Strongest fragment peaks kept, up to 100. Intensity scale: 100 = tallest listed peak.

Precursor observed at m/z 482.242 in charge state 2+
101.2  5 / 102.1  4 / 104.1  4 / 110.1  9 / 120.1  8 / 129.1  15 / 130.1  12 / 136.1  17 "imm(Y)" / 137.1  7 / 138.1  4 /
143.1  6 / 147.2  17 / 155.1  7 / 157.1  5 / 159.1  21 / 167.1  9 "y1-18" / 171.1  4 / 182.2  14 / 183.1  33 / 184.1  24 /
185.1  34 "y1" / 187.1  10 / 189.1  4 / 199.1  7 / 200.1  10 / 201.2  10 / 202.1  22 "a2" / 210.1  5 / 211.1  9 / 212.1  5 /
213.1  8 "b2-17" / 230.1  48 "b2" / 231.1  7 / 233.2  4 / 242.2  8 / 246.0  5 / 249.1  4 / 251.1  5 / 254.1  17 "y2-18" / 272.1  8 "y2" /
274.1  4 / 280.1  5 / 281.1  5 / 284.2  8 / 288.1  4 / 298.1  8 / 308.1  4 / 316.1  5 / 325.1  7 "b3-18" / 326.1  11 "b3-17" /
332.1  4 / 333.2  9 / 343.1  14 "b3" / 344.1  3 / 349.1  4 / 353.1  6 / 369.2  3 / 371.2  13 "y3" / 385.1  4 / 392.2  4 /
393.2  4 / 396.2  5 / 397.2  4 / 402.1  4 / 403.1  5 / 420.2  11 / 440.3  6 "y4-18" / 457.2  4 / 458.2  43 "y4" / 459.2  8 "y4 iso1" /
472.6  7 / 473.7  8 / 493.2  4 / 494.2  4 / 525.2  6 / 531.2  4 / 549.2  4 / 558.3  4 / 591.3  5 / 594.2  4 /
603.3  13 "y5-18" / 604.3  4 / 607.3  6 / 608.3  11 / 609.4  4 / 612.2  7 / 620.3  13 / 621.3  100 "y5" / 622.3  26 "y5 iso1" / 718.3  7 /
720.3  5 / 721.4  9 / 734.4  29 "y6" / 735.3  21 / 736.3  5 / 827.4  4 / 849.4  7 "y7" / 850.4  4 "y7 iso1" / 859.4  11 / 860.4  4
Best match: NDIYSVSR[+10.0083] (prob. 99%)
PTMs: a heavy SILAC label on R8
Monoisotopic mass: 962.4697 Da
Cleavages seen: 7 of 7
Source protein: ATP-dependent RNA helicase SUPV3L1, mitochondrial (SUPV3L1, Q8IYB8)
Organism: Homo sapiens
Measured neutral mass: 962.469 Da
Residues the ladder does not order: none

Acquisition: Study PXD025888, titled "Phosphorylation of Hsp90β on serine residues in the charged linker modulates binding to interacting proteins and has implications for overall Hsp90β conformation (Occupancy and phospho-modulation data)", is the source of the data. The biological source of the sample is Homo sapiens. Note that the instrument was Orbitrap Fusion. The fragment scans are low resolution (about ±0.5 m/z).